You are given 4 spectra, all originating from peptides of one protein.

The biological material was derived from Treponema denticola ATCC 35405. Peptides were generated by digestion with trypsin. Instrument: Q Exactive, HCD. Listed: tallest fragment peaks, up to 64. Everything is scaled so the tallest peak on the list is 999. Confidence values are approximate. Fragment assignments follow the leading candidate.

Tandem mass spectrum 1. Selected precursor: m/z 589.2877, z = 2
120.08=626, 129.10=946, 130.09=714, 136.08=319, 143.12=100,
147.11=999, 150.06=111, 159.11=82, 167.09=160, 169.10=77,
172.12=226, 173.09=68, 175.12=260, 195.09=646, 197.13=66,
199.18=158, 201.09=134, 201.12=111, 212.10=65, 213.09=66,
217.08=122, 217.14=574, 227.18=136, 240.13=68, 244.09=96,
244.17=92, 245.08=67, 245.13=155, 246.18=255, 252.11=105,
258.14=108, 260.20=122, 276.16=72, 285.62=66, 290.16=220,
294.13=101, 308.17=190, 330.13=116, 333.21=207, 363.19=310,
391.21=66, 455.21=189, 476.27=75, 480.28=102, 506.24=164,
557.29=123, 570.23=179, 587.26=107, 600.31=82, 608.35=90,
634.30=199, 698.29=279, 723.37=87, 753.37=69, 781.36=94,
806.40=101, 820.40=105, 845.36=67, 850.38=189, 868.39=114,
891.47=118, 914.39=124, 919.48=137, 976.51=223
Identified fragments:
ion	m/z
y(1)+	147.11
y(2)+	246.18
y(3)+	333.21
y(4)+	480.28
y(5)+	608.35
y(6)+	723.37
b(2)+	195.09
b(3)+	308.17
b(4)+	455.21
b(5)+	570.23
b(5)++	285.62
b(6)+	698.29
b(7)+	845.36
y(1)-H2O+	129.10
y(1)-NH3+	130.09
y(7)-CH4SO+	806.40
y(9)-CH4SO+	976.51
b(3)-H2O+	290.16
b(4)-CH4SO+	391.21
b(5)-CH4SO+	506.24
b(6)-CH4SO+	634.30
b(7)-CH4SO+	781.36
b(8)-CH4SO+	868.39
b(8)-H2O+	914.39
a(2)+	167.09
p-CH4SO++	557.29
internal DQ	244.09
immonium F	120.08
Call: HGLM(ox)DQFSVK, confident

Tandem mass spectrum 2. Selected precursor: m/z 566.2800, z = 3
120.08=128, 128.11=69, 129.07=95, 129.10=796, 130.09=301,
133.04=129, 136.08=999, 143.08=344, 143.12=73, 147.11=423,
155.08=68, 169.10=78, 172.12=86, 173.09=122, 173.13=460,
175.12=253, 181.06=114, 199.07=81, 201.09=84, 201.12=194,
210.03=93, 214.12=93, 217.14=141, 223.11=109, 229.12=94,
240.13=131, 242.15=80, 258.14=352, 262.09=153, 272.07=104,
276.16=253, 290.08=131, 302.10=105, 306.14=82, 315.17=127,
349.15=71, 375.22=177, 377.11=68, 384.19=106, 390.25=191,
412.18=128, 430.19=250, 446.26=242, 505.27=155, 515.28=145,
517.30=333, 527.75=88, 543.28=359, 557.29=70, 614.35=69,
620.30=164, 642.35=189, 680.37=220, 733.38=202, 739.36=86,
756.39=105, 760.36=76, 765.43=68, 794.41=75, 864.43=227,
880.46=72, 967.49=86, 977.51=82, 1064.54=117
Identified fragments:
ion	m/z
y(1)+	147.11
y(2)+	276.16
y(3)+	375.22
y(4)+	446.26
y(5)+	517.30
y(6)+	680.37
y(7)+	794.41
b(3)+	315.17
b(4)+	430.19
b(5)+	543.28
b(6)+	642.35
b(7)+	756.39
y(1)-H2O+	129.10
y(1)-NH3+	130.09
y(2)-H2O+	258.14
b(2)-NH3+	169.10
b(4)-H2O+	412.18
b(7)-NH3+	739.36
a(5)+	515.28
a(6)+	614.35
internal AA	143.08
internal DI-CO	201.12
internal VN	214.12
internal DI	229.12
internal AAV	242.15
internal NM(ox)	262.09
internal GED	302.10
internal YAA	306.14
internal NYA	349.15
immonium Y	136.08
Call: KGEDIVNM(ox)NYAAVEK, confident

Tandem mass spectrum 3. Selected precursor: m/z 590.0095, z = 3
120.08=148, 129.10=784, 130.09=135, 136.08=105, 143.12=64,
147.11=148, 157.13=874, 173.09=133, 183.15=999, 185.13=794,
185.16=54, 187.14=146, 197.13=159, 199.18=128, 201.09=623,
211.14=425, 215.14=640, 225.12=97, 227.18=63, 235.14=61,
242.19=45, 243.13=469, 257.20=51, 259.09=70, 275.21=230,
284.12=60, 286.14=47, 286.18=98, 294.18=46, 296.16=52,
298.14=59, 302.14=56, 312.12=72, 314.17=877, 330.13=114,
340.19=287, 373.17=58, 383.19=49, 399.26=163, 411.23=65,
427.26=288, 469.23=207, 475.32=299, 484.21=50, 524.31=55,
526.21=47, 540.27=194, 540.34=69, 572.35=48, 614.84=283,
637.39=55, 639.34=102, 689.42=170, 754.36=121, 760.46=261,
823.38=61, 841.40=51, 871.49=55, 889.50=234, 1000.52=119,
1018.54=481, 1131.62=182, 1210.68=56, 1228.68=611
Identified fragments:
ion	m/z
y(1)+	147.11
y(2)+	275.21
y(4)+	475.32
y(6)+	689.42
y(7)+	760.46
y(8)+	889.50
y(9)+	1018.54
y(10)+	1131.62
y(11)+	1228.68
y(11)++	614.84
b(2)+	185.13
b(3)+	314.17
b(4)+	427.26
b(5)+	540.34
b(6)+	637.39
y(1)-H2O+	129.10
y(1)-NH3+	130.09
y(2)-H2O+	257.20
y(5)-H2O+	572.35
y(8)-H2O+	871.49
y(9)-H2O+	1000.52
b(3)-H2O+	296.16
a(2)+	157.13
a(3)+	286.18
a(4)+	399.26
internal AE-CO	173.09
internal IP-CO	183.15
internal II-CO	199.18
internal AE	201.09
internal IP	211.14
internal EI-CO	215.14
internal EI-H2O	225.12
internal II	227.18
internal LK	242.19
internal EI	243.13
internal EE	259.09
internal VDS-H2O	284.12
internal AVD	286.14
internal VDS	302.14
internal EEA-H2O	312.12
internal EEA	330.13
internal PIE	340.19
internal AVDS	373.17
internal PIEE	469.23
internal PIEEA	540.27
internal PIEEAV	639.34
Call: LAEIIPIEEAVDSLKK, confident

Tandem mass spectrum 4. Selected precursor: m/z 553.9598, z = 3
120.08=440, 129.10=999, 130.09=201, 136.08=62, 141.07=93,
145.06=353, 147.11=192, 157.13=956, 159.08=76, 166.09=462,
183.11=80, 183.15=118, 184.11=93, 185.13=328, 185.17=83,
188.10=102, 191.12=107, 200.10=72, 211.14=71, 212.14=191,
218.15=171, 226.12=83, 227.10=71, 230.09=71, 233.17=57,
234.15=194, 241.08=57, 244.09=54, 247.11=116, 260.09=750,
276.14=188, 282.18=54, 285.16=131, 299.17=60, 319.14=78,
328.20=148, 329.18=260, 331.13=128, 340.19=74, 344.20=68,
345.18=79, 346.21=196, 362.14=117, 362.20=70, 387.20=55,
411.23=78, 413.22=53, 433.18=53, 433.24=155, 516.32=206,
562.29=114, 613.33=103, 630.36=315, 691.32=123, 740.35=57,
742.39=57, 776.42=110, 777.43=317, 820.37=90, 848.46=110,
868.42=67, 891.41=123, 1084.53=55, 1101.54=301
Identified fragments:
ion	m/z
y(1)+	147.11
y(2)+	234.15
y(3)+	362.20
y(4)+	433.24
y(5)+	562.29
y(6)+	691.32
y(7)+	820.37
y(8)+	891.41
y(10)+	1101.54
b(2)+	185.13
y(1)-H2O+	129.10
y(1)-NH3+	130.09
y(3)-H2O+	344.20
y(3)-NH3+	345.18
a(2)+	157.13
internal PLA	282.18
internal PLAE	411.23
Call: ALVM(ox)KPLAEEEAQSK, confident

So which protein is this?
Pyruvate-ferredoxin oxidoreductase (TDE_2198, Q73KL9).

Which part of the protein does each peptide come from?
LAEIIPIEEAVDSLKK (568-583), KGEDIVNMNYAAVEK (592-606), ALVMKPLAEEEAQSK (761-775), HGLMDQFSVK (788-797).

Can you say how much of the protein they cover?
The peptides include 56 of the 1201 residues of the protein (5%).